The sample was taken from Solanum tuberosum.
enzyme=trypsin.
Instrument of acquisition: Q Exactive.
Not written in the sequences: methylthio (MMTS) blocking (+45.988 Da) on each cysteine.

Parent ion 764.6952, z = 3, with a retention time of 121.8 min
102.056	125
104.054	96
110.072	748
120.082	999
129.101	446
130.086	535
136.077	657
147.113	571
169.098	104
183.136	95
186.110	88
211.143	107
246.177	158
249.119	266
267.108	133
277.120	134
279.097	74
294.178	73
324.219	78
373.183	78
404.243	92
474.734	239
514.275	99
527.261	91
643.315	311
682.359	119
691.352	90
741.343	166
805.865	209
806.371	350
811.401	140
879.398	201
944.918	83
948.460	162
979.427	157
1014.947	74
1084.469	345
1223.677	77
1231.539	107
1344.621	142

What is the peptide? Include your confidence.
RATGQEYYDFLHEFMSAVK
Confidence in the match: near certain

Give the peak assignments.
E immonium: 102.056
M immonium: 104.054
H immonium: 110.072
F immonium: 120.082
y1-H2O: 129.101
y1-NH3: 130.086
Y immonium: 136.077
y1: 147.113
internal HE: 267.108
internal EF: 277.120
internal YD: 279.097
y8++: 474.734
b5: 514.275
internal FLHE: 527.261
b6: 643.315
y6: 682.359
b12++: 741.343
b13++: 805.865
b7: 806.371
y7: 811.401
b14++: 879.398
b15++: 944.918
y8: 948.460
b16-H2O++: 979.427
b17-H2O++: 1014.947
b9: 1084.469
b10: 1231.539
b11: 1344.621

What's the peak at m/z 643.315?
The ion b6 accounts for m/z 643.315: the first 6 residues (RATGQE), charge 1+.

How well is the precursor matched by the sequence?
That is an error of -1.9 ppm, since the calculated m/z is 764.6966.

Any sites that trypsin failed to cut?
1 altogether: after R1.